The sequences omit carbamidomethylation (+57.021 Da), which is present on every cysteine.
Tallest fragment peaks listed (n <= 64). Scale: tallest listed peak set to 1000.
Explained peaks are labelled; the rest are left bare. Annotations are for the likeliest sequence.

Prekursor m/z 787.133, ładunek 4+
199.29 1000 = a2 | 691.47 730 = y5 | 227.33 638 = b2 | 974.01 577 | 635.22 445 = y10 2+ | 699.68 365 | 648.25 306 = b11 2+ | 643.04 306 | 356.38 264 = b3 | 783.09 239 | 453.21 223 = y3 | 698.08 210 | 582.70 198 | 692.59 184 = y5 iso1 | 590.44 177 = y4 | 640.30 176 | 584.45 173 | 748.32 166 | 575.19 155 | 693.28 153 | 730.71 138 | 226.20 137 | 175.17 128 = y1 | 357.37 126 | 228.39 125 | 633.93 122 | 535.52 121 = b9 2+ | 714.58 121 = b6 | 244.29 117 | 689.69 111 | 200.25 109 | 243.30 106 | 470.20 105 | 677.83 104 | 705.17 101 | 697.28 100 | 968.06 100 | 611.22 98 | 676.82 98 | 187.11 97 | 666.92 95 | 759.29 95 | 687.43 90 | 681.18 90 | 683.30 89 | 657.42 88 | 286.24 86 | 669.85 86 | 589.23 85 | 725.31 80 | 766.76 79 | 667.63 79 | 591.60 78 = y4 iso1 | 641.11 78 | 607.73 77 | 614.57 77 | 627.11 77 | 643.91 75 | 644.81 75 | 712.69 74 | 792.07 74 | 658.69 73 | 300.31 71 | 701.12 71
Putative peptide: LLEMNLM[+15.9949]HAPQVADAILGNQMFTHYDR with an M+1 precursor
Confidence in the match: weak
Competing matches: LLEMNLMHAPQ[+0.9840]VADAILGNQM[+15.9949]FTHYDR (very weak); LLEMNLM[+15.9949]HAPQ[+0.9840]VADAILGNQMFTHYDR (very weak); LLEMNLM[+15.9949]HAPQVADAILGN[+0.9840]QMFTHYDR (very weak)

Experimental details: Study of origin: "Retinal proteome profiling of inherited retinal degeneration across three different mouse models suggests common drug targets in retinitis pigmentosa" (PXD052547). This one is from Mus musculus. The study profiles the retinal proteome of three inherited retinal degeneration mouse models (rd10, RhoP23H/WT and Rpe65 knockout) against age- and sex-matched wild-type mice to find shared disease pathways and drug targets in retinitis pigmentosa. Cohorts were raised at two institutions and measured in three facilities with data-dependent or data-independent acquisition. The runs here are P23H heterozygous retinas from one data-dependent acquisition cohort. Recorded for this sample: material: retina; genotype: RhoP23H/WT heterozygous; health: retinitis pigmentosa model (autosomal dominant). The digestion used trypsin. Which instrument and fragmentation? Orbitrap Fusion Lumos and HCD. The fragment scans are low resolution (about ±0.5 m/z).